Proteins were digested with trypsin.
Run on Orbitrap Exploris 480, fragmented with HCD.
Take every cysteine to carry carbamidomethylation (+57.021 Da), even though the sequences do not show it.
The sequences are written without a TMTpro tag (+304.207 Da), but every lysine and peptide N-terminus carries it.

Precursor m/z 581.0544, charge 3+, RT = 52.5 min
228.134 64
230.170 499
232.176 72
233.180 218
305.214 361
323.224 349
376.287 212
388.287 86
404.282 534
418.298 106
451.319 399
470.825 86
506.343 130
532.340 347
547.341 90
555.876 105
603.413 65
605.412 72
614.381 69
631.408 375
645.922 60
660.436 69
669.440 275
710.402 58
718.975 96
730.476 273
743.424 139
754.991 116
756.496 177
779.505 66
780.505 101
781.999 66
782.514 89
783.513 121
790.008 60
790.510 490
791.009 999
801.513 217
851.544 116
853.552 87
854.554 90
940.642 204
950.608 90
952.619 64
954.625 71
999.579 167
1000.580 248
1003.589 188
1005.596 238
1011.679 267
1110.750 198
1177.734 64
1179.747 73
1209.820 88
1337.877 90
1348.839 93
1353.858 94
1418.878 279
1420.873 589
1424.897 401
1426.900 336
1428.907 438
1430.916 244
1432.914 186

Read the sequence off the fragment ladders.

Precursor: m/z 581.0544; charge: 3+; neutral mass: 1740.141 Da.

Starting from water plus a proton (19.018), the y series reads from the C-terminus:
y1 451.319: +432.301 = K(+304.21)
y3 940.642: +489.323 = a gap consistent with G + K(+304.21)
y4 1011.679: +71.037 = A
y5 1110.750: +99.071 = V
y6 1209.820: +99.070 = V
y7 1337.877: +128.057 = Q
From the last y ion to the whole peptide (MH+): 403.27 = V with the terminal +304.21

From a start of one proton (1.007), the b ions read from the N-terminal end:
b1 404.282: +403.275 = V with the terminal +304.21
b2 532.340: +128.058 = Q
b3 631.408: +99.068 = V
b4 730.476: +99.068 = V
b5 801.513: +71.037 = A
What is left from the last b ion to MH+ less water: 921.63 = a gap (residues unknown)

Partial sequence: VQVVA[489.323]K.

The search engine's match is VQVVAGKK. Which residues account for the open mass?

- GK[+304.2071]: calculated 489.324, observed 489.323
Whole peptide: calculated 1740.144 Da, measured 1740.141.

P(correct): 99%
Matched peaks: int VAG at 228.134 | tag ion at 305.214 | a1 at 376.287 | b1 at 404.282 | y1 at 451.319 | y3++ at 470.825 | y4++ at 506.343 | b2 at 532.340 | y5++ at 555.876 | a3 at 603.413 | y6++ at 605.412 | b3-NH3 at 614.381 | b3 at 631.408 | b7++ at 645.922 | int VAGK at 660.436 | y7++ at 669.440 | b4 at 730.476 | b5 at 801.513 | y3 at 940.642 | y4 at 1011.679 | y5 at 1110.750 | y6 at 1209.820 | y7 at 1337.877